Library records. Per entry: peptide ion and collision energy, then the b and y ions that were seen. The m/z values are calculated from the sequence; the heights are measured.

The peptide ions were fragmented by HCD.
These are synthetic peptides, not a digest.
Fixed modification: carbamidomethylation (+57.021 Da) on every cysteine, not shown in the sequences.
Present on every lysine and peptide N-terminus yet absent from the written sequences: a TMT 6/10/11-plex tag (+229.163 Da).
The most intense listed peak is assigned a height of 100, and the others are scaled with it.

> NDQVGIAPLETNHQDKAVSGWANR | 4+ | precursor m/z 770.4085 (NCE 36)
1217.695 : 11% y9+;
1112.077 : 11% y18++;
1076.558 : 74% y17++;
1028.032 : 16% y16++;
971.490 : 21% y15++;
927.510 : 47% b7+;
906.969 : 21% y14++;
860.437 : 5% y8+;
856.473 : 47% b6+;
799.423 : 16% y12++;
743.389 : 100% b5+;
741.720 : 16% y18+++;
730.894 : 21% y11++;
718.041 : 32% y17+++;
690.332 : 11% y6+;
686.367 : 21% b4+;
666.865 : 11% y10++;
609.351 : 16% y9++;
587.299 : 37% b3+;
533.285 : 5% y12+++;
459.240 : 11% b2+;
175.119 : 11% y1+

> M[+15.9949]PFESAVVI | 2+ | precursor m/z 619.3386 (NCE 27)
1106.575 : 7% b8+;
1007.507 : 100% b7+;
908.439 : 92% b6+;
837.401 : 9% b5+;
750.369 : 9% b4+;
621.327 : 3% b3+;
377.206 : 6% b1+;
231.170 : 52% y2+;
132.102 : 6% y1+

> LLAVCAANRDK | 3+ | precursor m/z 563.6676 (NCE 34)
786.474 : 25% b5+;
673.874 : 88% y10++;
657.364 : 38% b10++;
626.444 : 62% b4+;
617.332 : 50% y9++;
599.850 : 25% b9++;
581.814 : 25% y8++;
532.279 : 25% y7++;
527.375 : 62% b3+;
491.303 : 50% y2+;
456.338 : 38% b2+;
376.276 : 100% y1+;
343.254 : 88% b1+

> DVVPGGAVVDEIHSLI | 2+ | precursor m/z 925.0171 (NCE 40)
1380.757 : 3% b12+;
1267.673 : 9% b11+;
1138.631 : 8% b10+;
1023.604 : 5% b9+;
924.535 : 18% b8+;
825.467 : 43% b7+;
754.430 : 13% b6+;
697.408 : 4% b5+;
640.387 : 2% b4+;
543.334 : 100% b3+;
469.277 : 10% y4+;
444.266 : 68% b2+;
345.197 : 45% b1+

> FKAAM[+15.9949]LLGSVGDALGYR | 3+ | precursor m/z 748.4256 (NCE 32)
1867.031 : 3% y16+;
1220.663 : 15% y12+;
1136.690 : 3% b6+;
1107.579 : 44% y11+;
1035.079 : 5% b16++;
994.495 : 100% y10+;
953.547 : 3% b15++;
937.474 : 22% y9+;
934.019 : 4% y16++;
925.036 : 2% b14++;
876.571 : 7% b4+;
868.495 : 9% b13++;
850.442 : 17% y8+;
832.976 : 18% b12++;
805.534 : 5% b3+;
775.462 : 3% b11++;
751.373 : 39% y7+;
746.952 : 5% b10++;
734.497 : 5% b2+;
697.418 : 16% b9++;
694.352 : 6% y6+;
653.901 : 14% b8++;
625.391 : 31% b7++;
579.325 : 81% y5+;
568.849 : 43% b6++;
512.307 : 55% b5++;
508.288 : 5% y4+;
438.789 : 56% b4++;
403.270 : 16% b3++;
395.204 : 8% y3+;
377.239 : 6% b1+;
367.752 : 12% b2++;
338.182 : 3% y2+;
175.119 : 24% y1+

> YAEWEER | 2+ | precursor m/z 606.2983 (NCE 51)
819.363 : 3% y6+;
779.393 : 3% b4+;
748.326 : 1% y5+;
619.283 : 10% y4+;
593.313 : 62% b3+;
464.271 : 56% b2+;
433.204 : 4% y3+;
393.234 : 66% b1+;
304.162 : 47% y2+;
175.119 : 100% y1+

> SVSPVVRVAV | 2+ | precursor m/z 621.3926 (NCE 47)
925.583 : 5% y9+;
826.515 : 11% y8+;
798.492 : 11% b6+;
739.482 : 11% y7+;
699.424 : 54% b5+;
600.355 : 3% b4+;
562.853 : 1% b9++;
543.361 : 6% y5+;
503.303 : 100% b3+;
477.800 : 17% b7++;
444.293 : 12% y4+;
416.271 : 39% b2+;
317.202 : 76% b1+;
189.123 : 17% y2+;
118.086 : 7% y1+